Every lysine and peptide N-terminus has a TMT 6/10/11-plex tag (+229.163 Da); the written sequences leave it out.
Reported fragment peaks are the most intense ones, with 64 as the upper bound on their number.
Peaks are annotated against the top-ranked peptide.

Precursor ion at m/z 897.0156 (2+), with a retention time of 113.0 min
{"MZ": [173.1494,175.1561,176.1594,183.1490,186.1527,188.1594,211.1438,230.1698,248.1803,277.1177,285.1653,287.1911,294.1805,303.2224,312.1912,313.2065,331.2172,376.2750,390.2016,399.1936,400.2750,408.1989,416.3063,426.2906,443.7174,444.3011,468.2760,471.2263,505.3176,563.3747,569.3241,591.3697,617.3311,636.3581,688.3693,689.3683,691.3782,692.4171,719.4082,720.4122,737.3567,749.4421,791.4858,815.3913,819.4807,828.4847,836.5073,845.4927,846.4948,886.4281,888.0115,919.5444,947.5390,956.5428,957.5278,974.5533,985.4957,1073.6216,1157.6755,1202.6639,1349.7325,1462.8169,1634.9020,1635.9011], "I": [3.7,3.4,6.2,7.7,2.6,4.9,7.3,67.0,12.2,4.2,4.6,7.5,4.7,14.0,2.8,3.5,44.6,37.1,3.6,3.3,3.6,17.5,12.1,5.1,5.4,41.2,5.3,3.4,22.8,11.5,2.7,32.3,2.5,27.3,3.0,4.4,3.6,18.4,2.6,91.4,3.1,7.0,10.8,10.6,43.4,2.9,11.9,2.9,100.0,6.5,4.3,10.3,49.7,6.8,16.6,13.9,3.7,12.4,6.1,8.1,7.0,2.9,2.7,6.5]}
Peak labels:
- y1, 376.28
- y2, 505.32
- y3, 636.36
- y4, 749.44
- y5, 846.49
- y6, 974.55
- y7, 1073.62
- y8, 1202.66
- y9, 1349.73
- y10, 1462.82
- b1, 331.22
- b2, 444.30
- b3, 591.37
- b4, 720.41
- b5, 819.48
- b6, 947.54
- b8, 1157.68
- y5-H2O, 828.48
- y6-H2O, 956.54
- y6-NH3, 957.53
- b2-H2O, 426.29
- a1, 303.22
- a2, 416.31
- a3, 563.37
- a4, 692.42
- a5, 791.49
- a6, 919.54
- prec-H2O++, 888.01
- int PL-CO, 183.15
- int PL, 211.14
- int FE, 277.12
- int LFE, 390.20
- int PLME, 471.23
- whole tag, 230.17
Candidate: TLFEVQPLMEK (high, 99%)
Formula: C77[13C]8H139N15[15N]2O22S
Calculated mass: 1792.0210 Da
Bond coverage: 10 of 10
Observed mass: 1792.017 Da

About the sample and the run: The biological material was derived from Drosophila melanogaster. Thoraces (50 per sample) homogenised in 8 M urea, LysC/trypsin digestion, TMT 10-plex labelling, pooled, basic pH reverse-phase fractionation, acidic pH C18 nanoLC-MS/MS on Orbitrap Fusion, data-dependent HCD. The sample: run type: fraction series; strain: w1118; material: thorax (skeletal muscle), male; mixed conditions: age 1 week and 8 weeks; fraction: 3. The protease used was trypsin. The fragmentation method was HCD, and the measurements were made on Orbitrap Fusion.